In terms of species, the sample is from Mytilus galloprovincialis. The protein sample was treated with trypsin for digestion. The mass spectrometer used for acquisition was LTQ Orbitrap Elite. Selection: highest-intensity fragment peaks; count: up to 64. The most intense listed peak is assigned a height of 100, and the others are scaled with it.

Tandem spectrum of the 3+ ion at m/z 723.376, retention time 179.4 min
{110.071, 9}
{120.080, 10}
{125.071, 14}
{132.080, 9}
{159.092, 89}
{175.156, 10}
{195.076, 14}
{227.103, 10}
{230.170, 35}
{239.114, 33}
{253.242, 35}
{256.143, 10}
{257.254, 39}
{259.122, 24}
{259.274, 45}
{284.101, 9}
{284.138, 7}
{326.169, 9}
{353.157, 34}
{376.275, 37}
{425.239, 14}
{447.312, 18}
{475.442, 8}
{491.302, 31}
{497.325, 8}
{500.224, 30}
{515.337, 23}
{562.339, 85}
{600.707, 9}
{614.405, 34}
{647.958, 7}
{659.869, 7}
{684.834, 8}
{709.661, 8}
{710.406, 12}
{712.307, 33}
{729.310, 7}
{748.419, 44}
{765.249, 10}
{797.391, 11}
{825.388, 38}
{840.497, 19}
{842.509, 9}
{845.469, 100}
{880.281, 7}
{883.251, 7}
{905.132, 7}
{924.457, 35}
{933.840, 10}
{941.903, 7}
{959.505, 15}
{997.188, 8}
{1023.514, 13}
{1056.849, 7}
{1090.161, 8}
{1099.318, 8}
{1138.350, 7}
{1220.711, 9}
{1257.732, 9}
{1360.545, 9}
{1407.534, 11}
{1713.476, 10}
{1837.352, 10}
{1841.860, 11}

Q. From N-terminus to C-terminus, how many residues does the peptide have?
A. 16 residues.

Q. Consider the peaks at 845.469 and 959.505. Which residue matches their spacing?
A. The gap is 114.036, which matches asparagine (N), residue mass 114.043.

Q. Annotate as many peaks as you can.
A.
376.275 y_1 +K[TMT6plex]
491.302 y_2 +D
562.339 y_3 +A
748.419 y_4 +W
845.469 y_5 +P
959.505 y_6 +N
239.114 b_2 +TH
353.157 b_3 +N
500.224 b_4 +F
712.307 b_6 +PD
825.388 b_7 +I
924.457 b_8 +V
1023.514 b_9 +V
797.391 a_7
256.143 internal PW-CO
284.138 internal PW
326.169 internal PDI
425.239 internal PDIV
110.071 H immonium
120.080 F immonium
159.092 W immonium
230.170 whole tag

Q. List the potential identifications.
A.
1) THNFPDIVVWNPWADK[TMT6plex], 0.99

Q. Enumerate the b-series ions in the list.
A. b2, b3, b4, b6, b7, b8 and b9.

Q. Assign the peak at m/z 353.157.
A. It is b_3 at m/z 353.157: the first 3 residues (THN), charge 1+.

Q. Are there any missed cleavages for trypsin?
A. None present.